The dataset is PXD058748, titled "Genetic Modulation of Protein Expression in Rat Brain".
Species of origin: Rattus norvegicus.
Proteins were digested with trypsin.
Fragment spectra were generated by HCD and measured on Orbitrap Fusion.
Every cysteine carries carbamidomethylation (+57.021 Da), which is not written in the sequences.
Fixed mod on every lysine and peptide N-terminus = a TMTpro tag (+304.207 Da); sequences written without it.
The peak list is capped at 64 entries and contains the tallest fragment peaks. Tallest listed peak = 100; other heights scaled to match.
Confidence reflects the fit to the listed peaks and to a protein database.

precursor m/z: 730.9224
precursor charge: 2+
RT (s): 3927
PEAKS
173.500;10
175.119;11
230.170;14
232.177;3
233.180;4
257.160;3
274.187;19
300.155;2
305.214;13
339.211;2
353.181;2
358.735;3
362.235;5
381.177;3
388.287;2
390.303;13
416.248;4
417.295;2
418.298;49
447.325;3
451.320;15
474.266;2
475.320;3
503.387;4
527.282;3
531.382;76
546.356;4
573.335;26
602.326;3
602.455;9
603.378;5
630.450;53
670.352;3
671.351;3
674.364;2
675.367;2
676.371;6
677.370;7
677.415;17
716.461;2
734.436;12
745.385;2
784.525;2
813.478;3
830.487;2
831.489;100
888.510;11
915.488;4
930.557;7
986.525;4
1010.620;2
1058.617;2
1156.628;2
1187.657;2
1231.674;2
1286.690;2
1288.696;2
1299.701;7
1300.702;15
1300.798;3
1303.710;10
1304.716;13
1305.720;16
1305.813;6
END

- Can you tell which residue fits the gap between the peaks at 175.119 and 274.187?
  Gap: 99.068 | Match: valine (V) | Residue mass: 99.068

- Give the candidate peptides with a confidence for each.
  GIAGLGDVAEVR (near certain, 99%)

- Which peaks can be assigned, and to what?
  175.119: y1 +R
274.187: y2 +V
474.266: y4 +AE
573.335: y5 +V
745.385: y7 +GD
915.488: y9 +GL
986.525: y10 +A
362.235: b1 +G
475.320: b2 +I
546.356: b3 +A
603.378: b4 +G
716.461: b5 +L
888.510: b7 +GD
1058.617: b9 +VA
1187.657: b10 +E
257.160: y2-17
670.352: y6-18
447.325: a2
305.214: intact tag

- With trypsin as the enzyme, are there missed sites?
  No site was missed.

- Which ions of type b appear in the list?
  b1, b2, b3, b4, b5, b7, b9 and b10.

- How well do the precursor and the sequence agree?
  theoretical_mz=730.9232; error=-1.2 ppm.

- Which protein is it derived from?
  Glycogen phosphorylase, brain form (Pygb, P53534), residues 18 to 29.